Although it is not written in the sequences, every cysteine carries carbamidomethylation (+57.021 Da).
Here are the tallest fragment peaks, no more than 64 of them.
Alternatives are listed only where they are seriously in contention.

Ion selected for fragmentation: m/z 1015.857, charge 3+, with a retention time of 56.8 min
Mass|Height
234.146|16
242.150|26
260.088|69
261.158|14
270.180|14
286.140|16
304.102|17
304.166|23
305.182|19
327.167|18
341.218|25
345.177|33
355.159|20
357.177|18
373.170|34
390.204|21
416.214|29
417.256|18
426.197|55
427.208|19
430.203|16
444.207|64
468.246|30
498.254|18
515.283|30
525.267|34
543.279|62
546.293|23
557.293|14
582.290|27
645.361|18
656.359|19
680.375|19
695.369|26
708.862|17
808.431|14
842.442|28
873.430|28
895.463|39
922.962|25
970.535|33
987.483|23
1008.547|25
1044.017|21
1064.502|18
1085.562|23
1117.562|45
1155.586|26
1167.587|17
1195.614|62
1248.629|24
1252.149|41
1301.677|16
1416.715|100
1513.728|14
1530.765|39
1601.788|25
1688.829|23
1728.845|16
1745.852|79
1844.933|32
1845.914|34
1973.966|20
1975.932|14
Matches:
* SDGLAVLGVFLEVGSANPAYDKFLNYASK | 0.99
PTMs: none
Formula: C140H213N33O43
Theoretical neutral mass: 3044.5495 Da
Explained intensity: 80%
Bond coverage: 23 of 28
Observed mass: 3044.549 Da
Order not fixed by the main ion series: S1-G3, G8-V9, P18-A19, S28-K29
Fragment ions: y2 234.146, internal GLA 242.150, b3 260.088, internal FL 261.158, internal VLG 270.180, internal DGL 286.140, internal GVF 304.166, y3 305.182, internal GLAV 341.218, a4 345.177, b4-H2O 355.159, internal DGLA 357.177, b4 373.170, internal FLE 390.204, a5 416.214, b5-H2O 426.197, b5 444.207, y4 468.246, a6 515.283, b6-H2O 525.267, b6 543.279, y5 582.290, b7 656.359, y6 695.369, y12++ 708.862, y7 842.442, y16++ 873.430, y17++ 922.962, y8 970.535, y18++ 987.483, y19++ 1044.017, y9 1085.562, y20++ 1117.562, b23-NH3++ 1167.587, y22++ 1195.614, y10 1248.629, y23++ 1252.149, y24++ 1301.677, y12 1416.715, y13-NH3 1513.728, y13 1530.765, y14 1601.788, y15 1688.829, y16 1745.852, y17 1844.933, y18 1973.966

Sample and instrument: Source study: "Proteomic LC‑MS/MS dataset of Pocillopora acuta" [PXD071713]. The sample originates from Pocillopora acuta. Conditions of this sample: material: whole larvae (pool of 10); time: planula larva. Proteins were proteolysed with trypsin. Instrument: Q Exactive HF; fragmentation: HCD.